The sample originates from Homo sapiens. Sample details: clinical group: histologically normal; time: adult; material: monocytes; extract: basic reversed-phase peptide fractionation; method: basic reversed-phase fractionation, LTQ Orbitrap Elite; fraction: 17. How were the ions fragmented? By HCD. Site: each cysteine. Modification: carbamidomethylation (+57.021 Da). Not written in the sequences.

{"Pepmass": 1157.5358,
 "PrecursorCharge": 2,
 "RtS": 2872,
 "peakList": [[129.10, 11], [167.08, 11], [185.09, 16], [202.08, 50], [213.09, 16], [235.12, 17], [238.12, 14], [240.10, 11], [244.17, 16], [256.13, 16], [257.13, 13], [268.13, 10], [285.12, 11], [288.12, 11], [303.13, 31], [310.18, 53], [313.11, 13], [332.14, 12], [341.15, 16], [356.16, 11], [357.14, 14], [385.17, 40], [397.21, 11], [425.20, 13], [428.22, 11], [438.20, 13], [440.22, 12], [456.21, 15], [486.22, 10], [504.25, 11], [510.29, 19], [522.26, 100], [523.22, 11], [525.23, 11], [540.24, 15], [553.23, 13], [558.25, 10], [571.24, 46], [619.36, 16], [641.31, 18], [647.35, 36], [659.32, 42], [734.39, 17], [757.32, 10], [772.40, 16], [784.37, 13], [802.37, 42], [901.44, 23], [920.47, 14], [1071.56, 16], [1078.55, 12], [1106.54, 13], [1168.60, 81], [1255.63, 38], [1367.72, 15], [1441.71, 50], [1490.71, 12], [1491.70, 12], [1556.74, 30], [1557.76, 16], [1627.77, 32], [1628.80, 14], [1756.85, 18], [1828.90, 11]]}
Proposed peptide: SNTPSAEADWSPGLELHPDYK
Estimated confidence: almost certain, 99%
Elemental formula: C102H148N26O36; Mass error: +0.9 ppm; Share of listed intensity explained: 68%; Bond coverage: 15 of 20; Protein match: Deoxynucleoside triphosphate triphosphohydrolase SAMHD1 (SAMHD1, Q9Y3Z3); Protein positions: 23-43; Observed mass: 2313.057 Da; Order not shown by the fragments: S1-N2, P4-A6, G13-L14, Y20-K21
Peak assignments:
* 522.26 = y4
* 1168.60 = y10
* 310.18 = y2
* 202.08 = b2
* 1441.71 = y12
* 571.24 = internal PSAEAD
* 659.32 = y5
* 385.17 = internal PSAE
* 1255.63 = y11
* 647.35 = internal PGLELH
* 1627.77 = y14
* 303.13 = b3
* 1556.74 = y13
* 901.44 = y7
* 510.29 = internal PGLEL
* 641.31 = y5-H2O
* 235.12 = internal HP
* 213.09 = internal PD
* 256.13 = internal PSA
* 1071.56 = y9
* 185.09 = internal PS
* 772.40 = y6
* 456.21 = internal PSAEA
* 540.24 = b6-H2O
* 238.12 = internal PSA-H2O
* 425.20 = y3
* 167.08 = internal PS-H2O
* 504.25 = y4-H2O
* 397.21 = internal PGLE
* 129.10 = y1-H2O
* 288.12 = internal SAE
* 285.12 = b3-H2O
* 558.25 = b6